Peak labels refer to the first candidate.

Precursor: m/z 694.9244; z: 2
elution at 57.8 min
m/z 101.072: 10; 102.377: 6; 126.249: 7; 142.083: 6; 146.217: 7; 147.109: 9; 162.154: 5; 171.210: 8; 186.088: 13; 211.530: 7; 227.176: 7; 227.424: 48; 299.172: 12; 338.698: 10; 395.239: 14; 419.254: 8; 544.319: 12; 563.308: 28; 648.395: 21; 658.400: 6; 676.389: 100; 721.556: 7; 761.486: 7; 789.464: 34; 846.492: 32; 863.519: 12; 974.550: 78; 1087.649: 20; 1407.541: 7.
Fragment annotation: 101.07 = immonium Q; 186.09 = internal GQ; 227.18 = internal LI; 299.17 = internal IGQ; 419.25 = b1; 563.31 = b3; 648.40 = a4; 676.39 = b4; 789.46 = b5; 846.49 = b6; 974.55 = b7; 1087.65 = b8
First choice: (itraq8)-NSGLIGQLLVA
Estimated confidence: 99%
Elemental formula: C55[13C]7H109N16[15N]O18 | Mass error: +0.1 ppm | Bond coverage: 7 of 10 | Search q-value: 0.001 | Order not fixed by the main ion series: S2-G3, L9-A11

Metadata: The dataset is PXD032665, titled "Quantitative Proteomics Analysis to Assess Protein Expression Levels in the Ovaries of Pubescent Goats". The sample comes from Capra hircus. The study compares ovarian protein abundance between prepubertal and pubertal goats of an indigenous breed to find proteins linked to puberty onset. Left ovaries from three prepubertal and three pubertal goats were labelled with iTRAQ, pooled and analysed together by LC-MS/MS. Experimental condition: strain: Anhui white goat; material: ovary; itraq mix: prepubertal and pubertal ovaries. Enzyme: trypsin. The mass spectrometer was Q Exactive HF.